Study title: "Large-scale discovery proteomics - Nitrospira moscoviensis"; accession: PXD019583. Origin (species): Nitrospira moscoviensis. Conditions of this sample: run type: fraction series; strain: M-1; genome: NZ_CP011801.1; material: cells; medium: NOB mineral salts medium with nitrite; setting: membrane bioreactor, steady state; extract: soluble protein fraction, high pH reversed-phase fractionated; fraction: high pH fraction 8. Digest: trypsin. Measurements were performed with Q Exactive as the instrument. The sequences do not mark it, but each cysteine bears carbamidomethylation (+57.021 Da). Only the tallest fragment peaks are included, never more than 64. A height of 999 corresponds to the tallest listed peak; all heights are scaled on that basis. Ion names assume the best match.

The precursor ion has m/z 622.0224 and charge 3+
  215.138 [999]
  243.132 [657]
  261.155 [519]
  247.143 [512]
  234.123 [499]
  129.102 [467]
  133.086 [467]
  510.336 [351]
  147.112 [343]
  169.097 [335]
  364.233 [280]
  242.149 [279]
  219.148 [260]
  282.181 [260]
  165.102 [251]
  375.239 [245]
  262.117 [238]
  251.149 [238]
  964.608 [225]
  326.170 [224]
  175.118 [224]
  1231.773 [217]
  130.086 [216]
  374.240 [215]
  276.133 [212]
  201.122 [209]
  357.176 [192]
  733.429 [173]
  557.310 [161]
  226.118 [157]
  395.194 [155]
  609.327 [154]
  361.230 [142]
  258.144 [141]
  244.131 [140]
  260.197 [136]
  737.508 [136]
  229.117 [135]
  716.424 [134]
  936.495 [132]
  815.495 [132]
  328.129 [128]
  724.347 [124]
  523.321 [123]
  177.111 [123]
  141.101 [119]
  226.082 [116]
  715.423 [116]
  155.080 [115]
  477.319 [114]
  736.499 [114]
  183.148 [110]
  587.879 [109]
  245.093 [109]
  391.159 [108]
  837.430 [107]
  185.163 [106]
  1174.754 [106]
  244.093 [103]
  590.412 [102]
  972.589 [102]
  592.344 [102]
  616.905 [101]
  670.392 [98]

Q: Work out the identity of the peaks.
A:
m/z 147.112: y1
m/z 260.197: y2
m/z 510.336: y4
m/z 736.499: y6
m/z 964.608: y8
m/z 1174.754: y10
m/z 587.879: y10^2
m/z 1231.773: y11
m/z 243.132: b2
m/z 357.176: b3
m/z 129.102: y1-H2O
m/z 130.086: y1-NH3
m/z 215.138: a2
m/z 326.170: internal PLD
m/z 364.233: internal LLH
m/z 391.159: internal ENF
m/z 477.319: internal LLLH

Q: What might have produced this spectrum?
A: IENFEGPLDLLLHLIK
Confidence in the match: almost certain, 99%
Probably co-isolated: FQPALLQEVIDSFVEK (3+, m/z 621.67): b2 276.133, b5 557.310, b6 670.392, y6 724.347, y7 837.430, y8 936.495